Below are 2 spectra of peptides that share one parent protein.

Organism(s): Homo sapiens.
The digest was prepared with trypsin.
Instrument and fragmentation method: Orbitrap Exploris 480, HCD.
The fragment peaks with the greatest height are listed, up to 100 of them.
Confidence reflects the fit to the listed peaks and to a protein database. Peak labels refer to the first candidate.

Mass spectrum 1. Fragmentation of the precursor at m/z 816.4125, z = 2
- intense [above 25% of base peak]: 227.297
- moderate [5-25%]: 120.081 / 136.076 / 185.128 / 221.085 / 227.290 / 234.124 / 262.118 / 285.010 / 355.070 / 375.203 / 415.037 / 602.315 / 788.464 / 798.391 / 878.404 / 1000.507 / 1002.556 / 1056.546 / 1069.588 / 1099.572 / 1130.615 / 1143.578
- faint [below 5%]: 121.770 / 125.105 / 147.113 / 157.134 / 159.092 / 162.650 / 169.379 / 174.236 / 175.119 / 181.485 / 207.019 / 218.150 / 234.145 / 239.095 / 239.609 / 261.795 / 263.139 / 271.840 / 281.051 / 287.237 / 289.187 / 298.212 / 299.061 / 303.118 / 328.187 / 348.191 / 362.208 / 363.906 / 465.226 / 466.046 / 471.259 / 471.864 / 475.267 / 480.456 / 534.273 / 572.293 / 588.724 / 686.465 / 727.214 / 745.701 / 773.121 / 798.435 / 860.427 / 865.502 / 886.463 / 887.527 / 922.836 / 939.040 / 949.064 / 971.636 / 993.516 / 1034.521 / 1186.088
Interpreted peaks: 120.081 F immonium, 147.113 y(1), 159.092 W immonium, 218.150 y(2), 234.124 a(2), 262.118 b(2), 289.187 y(3), 375.203 b(3), 475.267 y(4), 572.293 y(11)^2, 860.427 y(8), 1056.546 y(10), 1143.578 y(11)
Assignment: NFINSPVAQADWAAK [99%]

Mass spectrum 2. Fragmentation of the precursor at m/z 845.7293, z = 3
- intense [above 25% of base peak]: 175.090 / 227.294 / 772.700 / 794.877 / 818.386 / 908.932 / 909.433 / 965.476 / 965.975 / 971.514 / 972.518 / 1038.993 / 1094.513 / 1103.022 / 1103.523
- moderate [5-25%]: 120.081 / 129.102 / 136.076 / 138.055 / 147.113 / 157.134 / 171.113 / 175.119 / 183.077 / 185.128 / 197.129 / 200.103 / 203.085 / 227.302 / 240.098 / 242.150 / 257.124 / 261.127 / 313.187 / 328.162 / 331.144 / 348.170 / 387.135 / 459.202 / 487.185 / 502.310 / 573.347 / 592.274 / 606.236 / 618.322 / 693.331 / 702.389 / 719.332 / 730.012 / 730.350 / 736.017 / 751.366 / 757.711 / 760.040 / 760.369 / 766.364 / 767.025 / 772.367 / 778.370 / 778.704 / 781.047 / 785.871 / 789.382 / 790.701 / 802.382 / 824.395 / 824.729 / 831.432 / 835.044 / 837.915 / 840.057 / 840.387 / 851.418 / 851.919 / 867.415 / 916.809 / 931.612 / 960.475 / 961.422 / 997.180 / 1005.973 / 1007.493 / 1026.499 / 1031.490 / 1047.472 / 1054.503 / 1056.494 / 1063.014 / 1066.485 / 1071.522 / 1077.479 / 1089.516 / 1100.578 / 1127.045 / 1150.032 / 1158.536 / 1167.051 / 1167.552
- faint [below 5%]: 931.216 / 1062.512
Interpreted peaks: 129.102 y(1)-18, 147.113 y(1), 175.090 a(2), 203.085 b(2), 328.162 int AQQ, 331.144 b(3), 459.202 b(4), 502.310 y(4), 573.347 y(5), 606.236 b(5), 702.389 y(6), 730.350 y(12)^2, 778.370 y(19)^3, 778.704 y(19)^3 iso1, 785.871 y(13)-18^2, 794.877 y(13)^2, 824.395 precursor-64^3, 824.729 precursor-64^3 iso1, 831.432 y(7), 840.057 precursor-17^3, 840.387 precursor-17^3 iso1, 851.418 y(14)^2, 851.919 y(14)^2 iso1, 908.932 y(15)^2, 909.433 y(15)^2 iso1, 960.475 y(8), 965.476 y(16)^2, 965.975 y(16)^2 iso1, 1038.993 y(17)^2, 1089.516 y(9), 1094.513 y(18)-17^2, 1103.022 y(18)^2, 1103.523 y(18)^2 iso1, 1158.536 y(19)-17^2, 1167.051 y(19)^2
Assignment: MAQQM[+15.9949]LDLEEQLEEEEAARQK [99%]

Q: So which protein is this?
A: Myosin-11 (MYH11, P35749).